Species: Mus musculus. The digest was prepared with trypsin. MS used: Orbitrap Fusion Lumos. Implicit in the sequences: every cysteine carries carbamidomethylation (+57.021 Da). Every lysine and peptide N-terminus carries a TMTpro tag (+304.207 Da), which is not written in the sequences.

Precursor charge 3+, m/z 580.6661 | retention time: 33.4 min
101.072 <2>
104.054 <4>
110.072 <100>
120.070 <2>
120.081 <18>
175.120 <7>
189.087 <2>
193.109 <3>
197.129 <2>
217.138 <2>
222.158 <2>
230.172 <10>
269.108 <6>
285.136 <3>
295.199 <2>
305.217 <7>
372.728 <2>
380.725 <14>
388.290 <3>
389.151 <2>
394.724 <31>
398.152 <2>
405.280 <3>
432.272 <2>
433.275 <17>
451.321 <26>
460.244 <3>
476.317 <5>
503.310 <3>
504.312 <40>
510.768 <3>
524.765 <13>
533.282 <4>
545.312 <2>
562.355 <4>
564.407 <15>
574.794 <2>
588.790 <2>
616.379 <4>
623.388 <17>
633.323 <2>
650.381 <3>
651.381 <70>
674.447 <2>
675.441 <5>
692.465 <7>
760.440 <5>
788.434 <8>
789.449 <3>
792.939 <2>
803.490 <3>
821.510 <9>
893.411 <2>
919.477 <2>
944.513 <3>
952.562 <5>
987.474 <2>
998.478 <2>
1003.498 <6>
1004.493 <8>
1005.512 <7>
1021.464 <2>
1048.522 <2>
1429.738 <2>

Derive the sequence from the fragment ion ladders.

With a charge of 3+, the precursor at m/z 580.6661 amounts to 1738.976 Da as a neutral molecule.

y series read C-terminus first; origin at water plus a proton (19.018):
y1 451.321: +432.303 = K(+304.21)
y2 564.407: +113.086 = L/I
y3 692.465: +128.058 = Q
y4 821.510: +129.045 = E
How far from the last y ion to MH+? 918.47 = an open gap

The b ladder begins at 1.007 (a proton) and is read from the N-terminus:
b1 433.275: +432.268 = Q with the terminal +304.21
b2 504.312: +71.037 = A
b3 651.381: +147.069 = F
b4 788.434: +137.053 = H
b5 919.477: +131.043 = M
b6 1048.522: +129.045 = E
From the last b ion to the whole peptide (MH+, less water): 673.45 = an open gap

Spectrum assigned to QAFHMEQLK (calc. 1738.969 Da). The mass differences alone cannot distinguish L from I.

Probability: 99%
Identified fragments:
y1 +K 451.321
y2 +L 564.407
y3 +Q 692.465
y4 +E 821.510
y6++ +HM 545.312
b1 +Q 433.275
b2 +A 504.312
b3 +F 651.381
b4 +H 788.434
b4++ 394.724
b5 +M 919.477
b5++ 460.244
b6 +E 1048.522
b6++ 524.765
b7++ +Q 588.790
y3-NH3 675.441
y4-H2O 803.490
a1 405.280
a2 476.317
a3 623.388
a4 760.440
HM internal 269.108
FH internal 285.136
MEQ internal 389.151
HME internal 398.152
Imm-Q 101.072
Imm-M 104.054
Imm-H 110.072
Imm-F 120.081
intact tag 305.217